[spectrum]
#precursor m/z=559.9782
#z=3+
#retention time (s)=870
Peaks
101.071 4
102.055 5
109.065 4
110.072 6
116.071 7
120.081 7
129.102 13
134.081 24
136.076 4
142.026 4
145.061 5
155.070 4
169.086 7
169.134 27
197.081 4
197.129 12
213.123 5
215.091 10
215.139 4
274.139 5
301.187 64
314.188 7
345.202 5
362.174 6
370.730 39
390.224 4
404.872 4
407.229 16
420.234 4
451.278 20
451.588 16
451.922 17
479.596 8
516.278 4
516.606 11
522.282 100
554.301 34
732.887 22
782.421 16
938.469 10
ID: PVEQRAQEAPRRQL - 60% or other - 40%
Fragment matches: {"101.071": "imm. Q", "102.055": "imm. E", "169.134": "a2", "197.129": "b2", "370.730": "y6 2+", "451.588": "y11 3+", "451.922": "y11 3+ 13C", "554.301": "parent-NH3 3+", "732.887": "y12-NH3 2+", "782.421": "y13-NH3 2+", "938.469": "b8"}

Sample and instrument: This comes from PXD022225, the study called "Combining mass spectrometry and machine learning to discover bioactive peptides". Derived from Mus musculus. Recorded for this sample: material: brain; strain: C57BL/KS; genotype: Lepr db/+; health: lean control; time: age 15 weeks. No protease step here; the peptides were measured undigested. Fragmentation type: HCD.